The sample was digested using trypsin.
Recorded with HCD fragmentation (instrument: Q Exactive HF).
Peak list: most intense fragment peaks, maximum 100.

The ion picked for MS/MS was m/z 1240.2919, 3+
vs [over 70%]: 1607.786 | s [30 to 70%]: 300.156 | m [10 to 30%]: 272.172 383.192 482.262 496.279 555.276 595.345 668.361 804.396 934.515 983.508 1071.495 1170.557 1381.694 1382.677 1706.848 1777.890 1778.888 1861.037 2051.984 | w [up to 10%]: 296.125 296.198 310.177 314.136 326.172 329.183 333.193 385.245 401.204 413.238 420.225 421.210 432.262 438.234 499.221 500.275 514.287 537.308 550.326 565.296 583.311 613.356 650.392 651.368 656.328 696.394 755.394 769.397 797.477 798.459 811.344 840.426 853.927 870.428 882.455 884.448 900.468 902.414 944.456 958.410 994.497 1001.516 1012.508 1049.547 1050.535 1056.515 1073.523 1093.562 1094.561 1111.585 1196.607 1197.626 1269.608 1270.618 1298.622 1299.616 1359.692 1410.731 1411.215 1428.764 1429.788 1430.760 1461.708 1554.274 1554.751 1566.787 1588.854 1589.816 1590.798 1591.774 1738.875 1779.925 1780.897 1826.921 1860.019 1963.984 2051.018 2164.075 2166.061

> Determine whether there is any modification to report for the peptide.
No.

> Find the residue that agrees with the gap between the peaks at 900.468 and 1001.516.
Peak-to-peak difference 101.048; matches threonine (T), residue mass 101.048.

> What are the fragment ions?
310.177 y2 +YK, 438.234 y3 +Q, 537.308 y4 +V, 650.392 y5 +L, 934.515 y7 +HF, 1049.547 y8 +D, 1196.607 y9 +F, 1381.694 y11 +GQ, 1607.786 y13 +PE, 804.396 y13++, 1706.848 y14 +V, 853.927 y14++, 1777.890 y15 +A, 1963.984 y16 +W, 2051.018 y17 +S, 2164.075 y18 +L, 1359.692 y23++, 300.156 b3 +LGE, 413.238 b4 +L, 514.287 b5 +T, 613.356 b6 +V, 900.468 b9 +TDA, 1001.516 b10 +T, 1461.708 b27++, 1591.774 b29++ +FL, 420.225 y3-H2O, 421.210 y3-NH3, 1073.523 y18-H2O++, 496.279 b5-H2O, 595.345 b6-H2O, 696.394 b7-H2O, 882.455 b9-H2O, 983.508 b10-H2O, 1738.875 b17-NH3, 385.245 a4, 296.125 int(PES-H2O), 314.136 int(PES), 326.172 int(VPE), 329.183 int(SLQ), 383.192 int(VPEG), 401.204 int(GELT), 555.276 int(PESLQ), 668.361 int(PESLQL), 1778.888 y15 isotope

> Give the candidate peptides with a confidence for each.
LGELTVTDATPESLQLSWAVPEGQFDHFLVQYK
How sure: very strong

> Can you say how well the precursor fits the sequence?
Calculated m/z: 1240.2928; error: -0.7 ppm.

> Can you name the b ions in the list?
b3, b4, b5, b6, b9, b10, b27 and b29.